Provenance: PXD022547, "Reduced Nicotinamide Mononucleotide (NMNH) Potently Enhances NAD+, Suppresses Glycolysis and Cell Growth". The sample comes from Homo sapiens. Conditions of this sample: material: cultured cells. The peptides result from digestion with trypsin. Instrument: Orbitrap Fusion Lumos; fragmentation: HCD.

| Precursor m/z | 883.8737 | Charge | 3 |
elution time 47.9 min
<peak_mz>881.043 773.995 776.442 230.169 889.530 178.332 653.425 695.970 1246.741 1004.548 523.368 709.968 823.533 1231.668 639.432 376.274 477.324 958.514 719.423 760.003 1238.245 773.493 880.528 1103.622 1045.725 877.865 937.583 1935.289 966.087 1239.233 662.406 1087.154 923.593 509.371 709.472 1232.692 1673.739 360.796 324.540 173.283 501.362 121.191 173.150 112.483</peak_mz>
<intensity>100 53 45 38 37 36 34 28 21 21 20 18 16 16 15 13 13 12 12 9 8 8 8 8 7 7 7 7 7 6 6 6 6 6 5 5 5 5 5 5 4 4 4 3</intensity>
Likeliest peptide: (tmt)-K(tmt)TK(tmt)PYIQVDIGGGQTK(tmt) (very strong)
Mods: a TMT 6/10/11-plex tag on the N-terminus, a TMT 6/10/11-plex tag on K1, a TMT 6/10/11-plex tag on K3 and a TMT 6/10/11-plex tag on K16; Elemental formula: C109[13C]16H209N25[15N]4O32; Monoisotopic mass: 2648.6037 Da; Mass error: -1.7 ppm; Explained intensity: 69%; Cleavages seen: 11 of 15; From protein: Endoplasmic reticulum chaperone BiP (HSPA5, P11021); Location: 123-138; Precursor neutral mass: 2648.599 Da; Residues the ladder does not order: K1-K3, P4-Y5, G13-Q14
Fragment ions:
- 230.169: whole tag
- 376.274: y1
- 477.324: y2
- 523.368: b3^2
- 653.425: b5^2
- 662.406: y4
- 709.968: b6^2
- 719.423: y5
- 773.995: b7^2
- 776.442: y6
- 823.533: b8^2
- 877.865: parent-H2O^3
- 881.043: b9^2
- 889.530: y7
- 937.583: b10^2
- 966.087: b11^2
- 1004.548: y8
- 1045.725: b3
- 1087.154: b14^2
- 1103.622: y9
- 1231.668: y10